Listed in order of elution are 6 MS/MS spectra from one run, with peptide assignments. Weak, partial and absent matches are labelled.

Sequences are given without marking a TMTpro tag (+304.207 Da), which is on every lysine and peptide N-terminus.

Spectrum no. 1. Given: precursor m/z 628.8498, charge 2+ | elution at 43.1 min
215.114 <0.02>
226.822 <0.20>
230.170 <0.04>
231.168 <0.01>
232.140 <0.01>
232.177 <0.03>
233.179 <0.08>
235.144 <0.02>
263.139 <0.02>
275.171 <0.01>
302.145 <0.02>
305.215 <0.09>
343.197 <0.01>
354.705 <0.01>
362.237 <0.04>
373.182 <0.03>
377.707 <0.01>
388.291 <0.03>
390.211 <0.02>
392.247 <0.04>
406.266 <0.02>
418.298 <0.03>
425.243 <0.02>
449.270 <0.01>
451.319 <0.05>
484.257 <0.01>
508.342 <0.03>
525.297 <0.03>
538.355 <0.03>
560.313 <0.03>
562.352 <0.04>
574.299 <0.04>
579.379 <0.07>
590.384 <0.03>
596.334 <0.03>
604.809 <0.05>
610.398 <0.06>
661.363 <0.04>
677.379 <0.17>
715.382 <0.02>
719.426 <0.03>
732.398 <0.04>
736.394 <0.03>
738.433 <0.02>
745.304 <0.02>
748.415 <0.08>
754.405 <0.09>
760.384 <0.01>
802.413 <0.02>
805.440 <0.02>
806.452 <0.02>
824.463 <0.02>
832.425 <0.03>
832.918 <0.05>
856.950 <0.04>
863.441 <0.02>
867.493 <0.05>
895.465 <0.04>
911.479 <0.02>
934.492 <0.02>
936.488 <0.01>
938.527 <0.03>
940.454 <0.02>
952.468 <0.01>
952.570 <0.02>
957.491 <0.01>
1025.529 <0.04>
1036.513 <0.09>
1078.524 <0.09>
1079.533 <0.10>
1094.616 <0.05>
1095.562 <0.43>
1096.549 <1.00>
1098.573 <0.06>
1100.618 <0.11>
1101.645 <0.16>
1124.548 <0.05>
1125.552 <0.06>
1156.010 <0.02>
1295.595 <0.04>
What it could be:
#1 GYAGTLASGR (prob. 0.90)
Labelled peaks: y2-NH3 at 215.114 | y2 at 232.140 | y3-NH3 at 302.145 | intact tag at 305.215 | b1 at 362.237 | y4-NH3 at 373.182 | y4 at 390.211 | b2 at 525.297 | b3 at 596.334 | y7 at 661.363 | y8-NH3 at 715.382 | y8 at 732.398 | b5-H2O at 736.394 | b5 at 754.405 | b6 at 867.493 | y9 at 895.465 | b7 at 938.527

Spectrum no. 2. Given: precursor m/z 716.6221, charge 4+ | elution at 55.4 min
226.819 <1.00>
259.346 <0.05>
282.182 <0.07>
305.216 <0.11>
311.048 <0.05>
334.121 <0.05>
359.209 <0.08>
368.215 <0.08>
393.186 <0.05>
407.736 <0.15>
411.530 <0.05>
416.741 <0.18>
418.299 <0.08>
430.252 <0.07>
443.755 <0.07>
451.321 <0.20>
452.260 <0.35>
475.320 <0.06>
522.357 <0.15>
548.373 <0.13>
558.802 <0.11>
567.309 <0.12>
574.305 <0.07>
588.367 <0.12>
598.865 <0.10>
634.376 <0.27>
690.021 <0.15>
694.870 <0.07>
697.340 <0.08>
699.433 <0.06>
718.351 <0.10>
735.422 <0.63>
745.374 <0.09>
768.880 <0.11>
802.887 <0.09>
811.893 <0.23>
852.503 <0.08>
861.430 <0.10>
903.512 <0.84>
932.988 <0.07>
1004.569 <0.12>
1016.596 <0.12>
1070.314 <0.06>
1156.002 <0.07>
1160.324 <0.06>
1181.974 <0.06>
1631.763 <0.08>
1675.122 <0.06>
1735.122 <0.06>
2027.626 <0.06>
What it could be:
#1 LTDTPAIVTTDADEMSTQM[Oxidation]AK (prob. 0.60)
#2 LTDTPAIVTTDADEM[Oxidation]STQMAK (prob. 0.30)
Positional isomers that this scan does not fully resolve.
Labelled peaks for the leading candidate: internal-PAI at 282.182 | intact tag at 305.216 | b1 at 418.299 | y1 at 451.321 | y2 at 522.357 | b3 at 634.376 | b4 at 735.422 | b6 at 903.512 | b7 at 1016.596

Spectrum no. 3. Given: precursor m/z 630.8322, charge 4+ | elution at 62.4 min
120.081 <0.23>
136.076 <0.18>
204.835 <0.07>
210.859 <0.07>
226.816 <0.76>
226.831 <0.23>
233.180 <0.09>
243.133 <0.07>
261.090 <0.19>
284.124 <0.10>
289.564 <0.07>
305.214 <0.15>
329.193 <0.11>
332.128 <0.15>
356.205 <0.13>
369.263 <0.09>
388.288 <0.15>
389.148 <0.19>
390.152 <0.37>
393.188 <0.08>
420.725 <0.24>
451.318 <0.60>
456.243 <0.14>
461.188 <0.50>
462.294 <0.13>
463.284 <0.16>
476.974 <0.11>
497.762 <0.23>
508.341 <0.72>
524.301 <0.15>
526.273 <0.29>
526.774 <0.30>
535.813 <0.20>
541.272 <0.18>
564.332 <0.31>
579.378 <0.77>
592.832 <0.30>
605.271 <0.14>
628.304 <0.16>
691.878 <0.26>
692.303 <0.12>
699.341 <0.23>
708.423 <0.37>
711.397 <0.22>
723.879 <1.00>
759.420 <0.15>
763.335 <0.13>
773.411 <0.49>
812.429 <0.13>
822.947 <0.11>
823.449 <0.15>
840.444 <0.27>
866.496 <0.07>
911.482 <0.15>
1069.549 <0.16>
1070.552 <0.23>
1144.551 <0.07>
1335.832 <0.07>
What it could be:
#1 KGEM[Oxidation]NFDVVIASPDAM[Oxidation]R (prob. 0.99)
Labelled peaks: imm F at 120.081 | internal-PDA at 284.124 | intact tag at 305.214 | y3-CH4SO at 329.193 | b1++ at 369.263 | y3 at 393.188 | b3++ at 462.294 | b4++ at 535.813 | y5-CH4SO at 541.272 | b5++ at 592.832 | y5 at 605.271 | y6-CH4SO at 628.304 | y6 at 692.303 | y7-CH4SO at 699.341 | b7++ at 723.879 | y7 at 763.335 | b8++ at 773.411 | y8-CH4SO at 812.429 | b9++ at 822.947 | b9++ iso1 at 823.449
Likely also present: GTTFEATGLEAGK, 3+, precursor 630.69. Ions: y1 at 451.318 | b2 at 463.284 | y2 at 508.341 | b3 at 564.332 | y3 at 579.378 | y4 at 708.423 | b4 at 711.397 | b5 at 840.444 | b6 at 911.482 | b8 at 1069.549

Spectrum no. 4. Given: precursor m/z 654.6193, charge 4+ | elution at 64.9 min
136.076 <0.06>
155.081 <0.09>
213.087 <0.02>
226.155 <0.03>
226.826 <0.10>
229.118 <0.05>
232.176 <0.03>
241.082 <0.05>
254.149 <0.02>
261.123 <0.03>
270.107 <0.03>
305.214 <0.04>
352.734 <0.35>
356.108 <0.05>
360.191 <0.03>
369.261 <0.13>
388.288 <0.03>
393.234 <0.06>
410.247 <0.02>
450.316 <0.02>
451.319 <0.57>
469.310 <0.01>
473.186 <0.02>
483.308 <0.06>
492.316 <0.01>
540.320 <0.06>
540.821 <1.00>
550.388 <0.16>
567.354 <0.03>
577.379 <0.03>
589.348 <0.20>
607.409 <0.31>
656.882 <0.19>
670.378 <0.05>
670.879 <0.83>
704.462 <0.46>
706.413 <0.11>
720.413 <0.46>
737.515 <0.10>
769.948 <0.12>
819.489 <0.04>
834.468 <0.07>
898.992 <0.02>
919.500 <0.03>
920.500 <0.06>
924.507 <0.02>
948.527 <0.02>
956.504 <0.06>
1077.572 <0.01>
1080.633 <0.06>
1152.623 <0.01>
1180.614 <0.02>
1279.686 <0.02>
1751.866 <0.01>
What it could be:
#1 KPMDPYVVEEDPGVK (prob. 0.99)
Labelled peaks: imm Y at 136.076 | internal-PG at 155.081 | internal-DP at 213.087 | internal-VE at 229.118 | internal-PGV at 254.149 | internal-PY at 261.123 | internal-DPG at 270.107 | intact tag at 305.214 | y4++ at 352.734 | internal-PYV at 360.191 | b1++ at 369.261 | y5++ at 410.247 | y1 at 451.319 | internal-VEED at 473.186 | b3++ at 483.308 | b4++ at 540.821 | y2 at 550.388 | b5++ at 589.348 | y3 at 607.409 | b6++ at 670.879 | y4 at 704.462 | b7++ at 720.413 | b1 at 737.515 | b8++ at 769.948 | y5 at 819.489 | b9++ at 834.468 | b10++ at 898.992 | y6 at 948.527 | b11++ at 956.504 | y7 at 1077.572 | b4 at 1080.633

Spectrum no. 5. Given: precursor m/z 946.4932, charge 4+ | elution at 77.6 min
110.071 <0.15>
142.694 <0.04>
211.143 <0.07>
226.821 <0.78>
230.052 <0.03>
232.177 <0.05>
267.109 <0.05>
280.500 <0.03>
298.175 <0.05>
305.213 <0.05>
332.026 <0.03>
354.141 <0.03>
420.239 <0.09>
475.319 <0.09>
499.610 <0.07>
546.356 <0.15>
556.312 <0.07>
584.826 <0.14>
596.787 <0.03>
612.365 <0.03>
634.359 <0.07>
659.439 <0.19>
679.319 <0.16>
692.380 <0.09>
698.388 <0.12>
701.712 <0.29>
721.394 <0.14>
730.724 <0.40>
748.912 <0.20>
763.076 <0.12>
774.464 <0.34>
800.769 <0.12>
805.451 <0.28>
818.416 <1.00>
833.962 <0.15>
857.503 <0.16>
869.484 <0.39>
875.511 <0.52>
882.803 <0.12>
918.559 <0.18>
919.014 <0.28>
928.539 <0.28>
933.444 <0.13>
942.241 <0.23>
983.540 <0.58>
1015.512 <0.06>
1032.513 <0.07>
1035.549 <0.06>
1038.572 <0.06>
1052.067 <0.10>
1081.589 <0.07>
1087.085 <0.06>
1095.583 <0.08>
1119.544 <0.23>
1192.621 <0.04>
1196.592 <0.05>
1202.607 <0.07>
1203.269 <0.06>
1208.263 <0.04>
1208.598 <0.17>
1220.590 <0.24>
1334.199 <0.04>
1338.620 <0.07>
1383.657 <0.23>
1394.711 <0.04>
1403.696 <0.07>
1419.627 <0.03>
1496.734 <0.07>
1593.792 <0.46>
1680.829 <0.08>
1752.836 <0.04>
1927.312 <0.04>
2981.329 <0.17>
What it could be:
#1 DSGDGKVQTLGAVEHSPLYTSVDPLQSMSR (prob. 0.99)
Labelled peaks: imm H at 110.071 | internal-PL at 211.143 | internal-EH at 267.109 | internal-SPL at 298.175 | intact tag at 305.213 | internal-EHS at 354.141 | b1 at 420.239 | b6++ at 584.826 | b7++ at 634.359 | b4 at 679.319 | b8++ at 698.388 | b15+++ at 701.712 | b16+++ at 730.724 | b9++ at 748.912 | b17+++ at 763.076 | b18+++ at 800.769 | b10++ at 805.451 | y7 at 818.416 | b11++ at 833.962 | b12++ at 869.484 | b13++ at 919.014 | y8 at 933.444 | prec-NH3++++ at 942.241 | b14++ at 983.540 | y9 at 1032.513 | y26+++ at 1035.549 | b15++ at 1052.067 | b16++ at 1095.583 | y10 at 1119.544 | y11 at 1220.590 | y12 at 1383.657 | y13 at 1496.734 | y14 at 1593.792 | y15 at 1680.829

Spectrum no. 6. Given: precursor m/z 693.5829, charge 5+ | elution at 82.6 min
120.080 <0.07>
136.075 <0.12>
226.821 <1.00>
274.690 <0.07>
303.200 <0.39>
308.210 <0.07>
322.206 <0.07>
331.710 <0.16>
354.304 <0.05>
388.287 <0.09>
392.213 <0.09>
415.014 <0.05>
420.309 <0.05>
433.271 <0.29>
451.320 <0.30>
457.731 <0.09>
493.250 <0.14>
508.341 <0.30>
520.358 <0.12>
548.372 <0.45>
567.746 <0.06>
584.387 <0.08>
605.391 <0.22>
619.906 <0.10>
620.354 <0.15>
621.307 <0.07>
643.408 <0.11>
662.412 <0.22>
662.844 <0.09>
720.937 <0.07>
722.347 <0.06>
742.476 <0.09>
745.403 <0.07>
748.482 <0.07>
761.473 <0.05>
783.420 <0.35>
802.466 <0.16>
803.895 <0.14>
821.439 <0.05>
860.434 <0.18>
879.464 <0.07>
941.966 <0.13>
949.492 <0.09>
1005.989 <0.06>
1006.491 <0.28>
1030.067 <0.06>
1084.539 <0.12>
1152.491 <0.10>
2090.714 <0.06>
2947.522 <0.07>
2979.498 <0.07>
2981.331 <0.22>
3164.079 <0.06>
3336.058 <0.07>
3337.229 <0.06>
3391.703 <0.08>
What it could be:
#1 QPIVDEGSNAAFDIVYSDAQGVKK (prob. 0.90)
Labelled peaks: imm F at 120.080 | imm Y at 136.075 | b1 at 433.271 | y1 at 451.320 | y4++ at 520.358 | y5++ at 584.387 | y6++ at 619.906 | b3 at 643.408 | y8++ at 720.937 | b4 at 742.476 | y9++ at 802.466

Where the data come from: Digestion enzyme: trypsin. What were the spectra measured on? Orbitrap Fusion Lumos.